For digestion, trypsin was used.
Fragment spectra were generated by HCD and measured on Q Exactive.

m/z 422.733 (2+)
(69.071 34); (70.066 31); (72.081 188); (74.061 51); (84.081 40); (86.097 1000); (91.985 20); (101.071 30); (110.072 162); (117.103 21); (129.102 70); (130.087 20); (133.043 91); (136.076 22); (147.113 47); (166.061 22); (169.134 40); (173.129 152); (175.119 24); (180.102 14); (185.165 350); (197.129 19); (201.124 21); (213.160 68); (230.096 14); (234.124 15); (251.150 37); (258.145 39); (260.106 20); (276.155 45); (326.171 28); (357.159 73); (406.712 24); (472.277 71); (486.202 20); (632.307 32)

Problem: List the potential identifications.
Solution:
1. IVC[Carbamidomethyl]PVEK [95%]

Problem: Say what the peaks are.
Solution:
147.11 → y1
276.16 → y2
472.28 → y4
632.31 → y5
213.16 → b2
129.10 → y1-H2O
130.09 → y1-NH3
258.15 → y2-H2O
185.17 → a2
169.13 → int(PV-CO)
197.13 → int(PV)
260.11 → int(VC[Carbamidomethyl])
326.17 → int(PVE)
357.16 → int(VC[Carbamidomethyl]P)
486.20 → int(C[Carbamidomethyl]PVE)
70.07 → imm. P
72.08 → imm. V
84.08 → imm. K-NH3
86.10 → imm. L/I
133.04 → imm. C(cam)

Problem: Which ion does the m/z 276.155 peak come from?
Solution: The peak at m/z 276.155 is the ion y2, which here means the last 2 residues (EK), charge 1+.

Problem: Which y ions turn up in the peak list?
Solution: y1, y2, y4 and y5.

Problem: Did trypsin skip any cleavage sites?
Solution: Missed cleavages: none.